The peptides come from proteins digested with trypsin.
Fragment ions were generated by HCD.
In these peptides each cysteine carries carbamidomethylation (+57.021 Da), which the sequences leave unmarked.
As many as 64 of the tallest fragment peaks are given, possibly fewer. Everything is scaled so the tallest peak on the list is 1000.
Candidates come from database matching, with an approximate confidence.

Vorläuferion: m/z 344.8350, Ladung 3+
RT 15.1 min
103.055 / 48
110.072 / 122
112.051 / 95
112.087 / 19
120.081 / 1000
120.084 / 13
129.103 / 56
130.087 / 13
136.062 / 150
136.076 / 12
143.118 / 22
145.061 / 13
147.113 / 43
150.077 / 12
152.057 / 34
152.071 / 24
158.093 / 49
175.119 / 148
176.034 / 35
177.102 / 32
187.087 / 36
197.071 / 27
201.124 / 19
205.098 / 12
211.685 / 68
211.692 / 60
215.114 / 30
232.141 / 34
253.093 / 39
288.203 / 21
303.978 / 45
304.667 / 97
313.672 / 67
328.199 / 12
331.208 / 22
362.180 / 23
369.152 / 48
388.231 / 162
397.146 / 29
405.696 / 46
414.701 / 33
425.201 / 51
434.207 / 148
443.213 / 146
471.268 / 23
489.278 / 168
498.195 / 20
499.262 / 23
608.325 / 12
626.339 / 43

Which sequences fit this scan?
FGSDHTGVGR (prob. 99%)

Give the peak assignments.
immonium H at 110.072; immonium R-NH3 at 112.087; immonium F at 120.081; int. GS at 145.061; y1-NH3 at 158.093; y1 at 175.119; a2 at 177.102; b2-H2O at 187.087; b2 at 205.098; y2-NH3 at 215.114; y2 at 232.141; int. DH at 253.093; y6-H2O^2 at 304.667; y6^2 at 313.672; y3 at 331.208; y7-H2O^2 at 362.180; y4 at 388.231; int. GSDH at 397.146; y8-H2O^2 at 405.696; y8^2 at 414.701; y9-H2O^2 at 434.207; y9^2 at 443.213; y5-H2O at 471.268; y5 at 489.278; y6-H2O at 608.325; y6 at 626.339

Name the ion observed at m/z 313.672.
What appears at m/z 313.672 is y6^2, namely the last 6 residues (HTGVGR), charge 2+.

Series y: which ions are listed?
y1, y2, y3, y4, y5, y6, y8 and y9.

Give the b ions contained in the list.
b2.